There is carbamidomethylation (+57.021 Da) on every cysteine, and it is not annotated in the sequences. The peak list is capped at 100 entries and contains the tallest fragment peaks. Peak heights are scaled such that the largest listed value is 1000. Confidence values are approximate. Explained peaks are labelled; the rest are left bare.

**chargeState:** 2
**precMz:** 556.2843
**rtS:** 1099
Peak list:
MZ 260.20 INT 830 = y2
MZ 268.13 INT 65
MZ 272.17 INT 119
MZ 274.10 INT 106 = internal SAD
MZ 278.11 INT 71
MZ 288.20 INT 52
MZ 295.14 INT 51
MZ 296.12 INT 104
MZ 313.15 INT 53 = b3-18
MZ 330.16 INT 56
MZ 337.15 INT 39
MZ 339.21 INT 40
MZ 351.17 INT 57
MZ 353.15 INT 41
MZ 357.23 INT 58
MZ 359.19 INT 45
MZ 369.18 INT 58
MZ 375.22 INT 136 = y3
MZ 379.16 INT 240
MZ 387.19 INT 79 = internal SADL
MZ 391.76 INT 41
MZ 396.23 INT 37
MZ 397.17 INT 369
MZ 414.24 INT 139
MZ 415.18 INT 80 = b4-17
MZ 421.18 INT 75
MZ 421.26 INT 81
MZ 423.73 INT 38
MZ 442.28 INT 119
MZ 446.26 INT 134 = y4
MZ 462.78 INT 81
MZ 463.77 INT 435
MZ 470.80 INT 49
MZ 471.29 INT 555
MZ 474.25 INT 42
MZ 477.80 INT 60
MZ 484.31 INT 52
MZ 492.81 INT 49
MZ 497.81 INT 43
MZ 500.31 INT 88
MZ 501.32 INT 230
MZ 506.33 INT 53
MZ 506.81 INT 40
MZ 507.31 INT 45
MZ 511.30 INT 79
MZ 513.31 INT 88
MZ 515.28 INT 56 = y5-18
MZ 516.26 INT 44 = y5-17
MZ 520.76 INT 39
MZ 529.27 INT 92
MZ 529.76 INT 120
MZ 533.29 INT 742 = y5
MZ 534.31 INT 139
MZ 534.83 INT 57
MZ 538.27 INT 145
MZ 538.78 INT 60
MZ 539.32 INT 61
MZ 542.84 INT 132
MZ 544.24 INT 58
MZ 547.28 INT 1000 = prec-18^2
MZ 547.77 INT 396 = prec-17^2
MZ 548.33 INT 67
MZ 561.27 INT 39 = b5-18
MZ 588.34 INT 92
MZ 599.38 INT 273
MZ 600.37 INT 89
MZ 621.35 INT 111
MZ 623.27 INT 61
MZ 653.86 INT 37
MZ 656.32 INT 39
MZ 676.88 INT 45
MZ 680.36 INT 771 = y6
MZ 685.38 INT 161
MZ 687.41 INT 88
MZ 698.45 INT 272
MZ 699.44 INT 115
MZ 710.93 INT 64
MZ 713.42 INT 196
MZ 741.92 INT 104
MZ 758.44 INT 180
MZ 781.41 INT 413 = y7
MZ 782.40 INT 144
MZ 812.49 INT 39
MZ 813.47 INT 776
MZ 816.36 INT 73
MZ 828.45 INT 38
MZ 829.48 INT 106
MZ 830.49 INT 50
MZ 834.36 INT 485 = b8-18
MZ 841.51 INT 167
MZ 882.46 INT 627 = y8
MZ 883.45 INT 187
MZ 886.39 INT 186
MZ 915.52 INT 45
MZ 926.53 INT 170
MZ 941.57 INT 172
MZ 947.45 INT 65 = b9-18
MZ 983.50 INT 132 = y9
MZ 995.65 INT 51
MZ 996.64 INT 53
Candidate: QTTTFSADLK
Conf.: firm
Other possibilities: none
Modifications: none
Chemical formula: C48H78N12O18
Theoretical neutral mass: 1110.5557 Da
Explained intensity: 40%
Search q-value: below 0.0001
Protein: AsmA family protein (MXAN_0182, Q1DFV8)
Protein's organism: Myxococcus xanthus

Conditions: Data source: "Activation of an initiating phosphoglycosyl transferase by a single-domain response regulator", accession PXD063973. Sample source (organism): Myxococcus xanthus DK 1622. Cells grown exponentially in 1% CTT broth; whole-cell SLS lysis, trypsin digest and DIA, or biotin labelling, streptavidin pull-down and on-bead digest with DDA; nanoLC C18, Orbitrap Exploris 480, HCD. Sample conditions: strain: DK1622 background; material: cells. Protein cleavage by trypsin. The fragmentation method was HCD, and the measurements were made on Orbitrap Exploris 480.